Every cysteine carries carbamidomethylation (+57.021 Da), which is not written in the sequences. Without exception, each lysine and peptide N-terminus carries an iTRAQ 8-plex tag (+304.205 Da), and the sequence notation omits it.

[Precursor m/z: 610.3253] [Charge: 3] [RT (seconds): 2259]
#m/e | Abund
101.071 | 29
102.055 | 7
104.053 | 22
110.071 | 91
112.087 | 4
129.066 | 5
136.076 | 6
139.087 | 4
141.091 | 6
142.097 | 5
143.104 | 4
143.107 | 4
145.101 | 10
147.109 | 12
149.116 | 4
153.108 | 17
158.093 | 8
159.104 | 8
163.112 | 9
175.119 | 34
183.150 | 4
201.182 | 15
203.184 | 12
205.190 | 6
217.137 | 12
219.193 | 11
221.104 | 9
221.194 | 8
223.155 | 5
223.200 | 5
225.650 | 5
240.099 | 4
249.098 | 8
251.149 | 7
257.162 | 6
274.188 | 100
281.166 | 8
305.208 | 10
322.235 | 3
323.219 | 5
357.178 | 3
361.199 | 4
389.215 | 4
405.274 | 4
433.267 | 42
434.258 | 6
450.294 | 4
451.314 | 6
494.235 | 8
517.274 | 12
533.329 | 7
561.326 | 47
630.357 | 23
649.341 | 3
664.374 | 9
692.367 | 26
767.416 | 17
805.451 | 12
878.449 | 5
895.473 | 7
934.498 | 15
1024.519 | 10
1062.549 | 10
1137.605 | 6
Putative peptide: QQMLEQHLQDVR [high]
Modifications: only the fixed ones | Precursor mass error: -1.5 ppm | Explained intensity: 70% | Bond coverage: 11 of 11 | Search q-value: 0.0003 | Observed mass: 1827.954 Da | Order not fixed by the main ion series: none
Fragment matches:
101.071	immonium Q
102.055	immonium E
104.053	immonium M
110.071	immonium H
112.087	immonium R-NH3
158.093	y1-NH3
175.119	y1
223.155	int. HL-CO
251.149	int. HL
257.162	y2-NH3
274.188	y2
357.178	int. LQD
389.215	y3
405.274	a1
433.267	b1
494.235	int. HLQD
517.274	y4
533.329	a2
561.326	b2
630.357	y5
664.374	a3
692.367	b3
767.416	y6
805.451	b4
878.449	y7-NH3
895.473	y7
934.498	b5
1024.519	y8
1062.549	b6
1137.605	y9

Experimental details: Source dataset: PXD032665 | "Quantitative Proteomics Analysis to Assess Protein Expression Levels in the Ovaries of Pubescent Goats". Species of origin: Capra hircus. Experimental condition: strain: Anhui white goat; material: ovary; itraq mix: prepubertal and pubertal ovaries. Proteolysis: trypsin. Data were collected on Q Exactive HF.